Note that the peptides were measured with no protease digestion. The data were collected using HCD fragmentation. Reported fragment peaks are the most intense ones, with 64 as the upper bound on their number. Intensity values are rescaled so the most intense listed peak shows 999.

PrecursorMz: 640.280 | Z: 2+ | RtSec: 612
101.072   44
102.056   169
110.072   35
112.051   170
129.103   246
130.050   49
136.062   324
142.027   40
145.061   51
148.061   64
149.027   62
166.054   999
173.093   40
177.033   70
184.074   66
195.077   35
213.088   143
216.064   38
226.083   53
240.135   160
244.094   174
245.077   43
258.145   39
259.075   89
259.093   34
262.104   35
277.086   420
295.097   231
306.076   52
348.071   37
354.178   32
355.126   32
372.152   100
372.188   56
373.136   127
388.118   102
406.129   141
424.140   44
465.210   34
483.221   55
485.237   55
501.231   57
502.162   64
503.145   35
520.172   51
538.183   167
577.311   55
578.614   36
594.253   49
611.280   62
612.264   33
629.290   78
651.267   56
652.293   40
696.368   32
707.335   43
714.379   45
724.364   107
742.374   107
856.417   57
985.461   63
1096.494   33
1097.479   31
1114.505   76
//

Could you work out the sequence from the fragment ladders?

Since the precursor at m/z 640.280 has charge 2+, its neutral mass is 1278.545 Da.

The y ladder begins at 19.018 (water plus a proton) and is read from the C-terminus:
y1 166.054: +147.036 = M(+15.99)
y2 295.097: +129.043 = E
y3 424.140: +129.043 = E
y4 538.183: +114.043 = N
y5 651.267: +113.084 = L/I
Between the last y ion and the whole peptide (MH+): 628.29 = a gap, not read here

b series read N-terminus first; origin at a proton (1.007):
b2 258.145: +257.138 = a gap (could be E + K, or R + T, in either order)
b3 372.188: +114.043 = N
b4 501.231: +129.043 = E
b5 629.290: +128.059 = Q
b6 742.374: +113.084 = L/I
b7 856.417: +114.043 = N
b8 985.461: +129.044 = E
b9 1114.505: +129.044 = E
Mass difference, last b ion to MH+ minus H2O: 147.04 = M(+15.99)

Putting the steps together: [257.138]NEQLNEEM(ox). This is not a full sequence. L = Leu or Ile.

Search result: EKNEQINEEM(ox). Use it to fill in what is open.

- EK: calculated 257.138, observed 257.138
Peptide mass: 1278.540 Da (calculated).

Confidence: near certain
Assigned peaks: 166.054 y1, 277.086 y2-H2O, 295.097 y2, 244.094 int. NE, 102.056 a1, 538.183 y4, 240.135 b2-H2O, 406.129 y3-H2O, 373.136 int. NEE, 724.364 b6-H2O, 742.374 b6, 372.152 int. NEQ, 629.290 b5, 1114.505 b9, 985.461 b8, 611.280 b5-H2O, 501.231 b4, 856.417 b7, 651.267 y5, 372.188 b3, 483.221 b4-H2O, 485.237 int. NEQI, 226.083 int. NE-H2O, 520.172 y4-H2O, 714.379 a6, 424.140 y3, 101.072 immonium Q, 258.145 b2, 259.093 int. EE, 612.264 b5-NH3, 1096.494 b9-H2O, 355.126 int. NEE-H2O, 354.178 b3-H2O, 1097.479 b9-NH3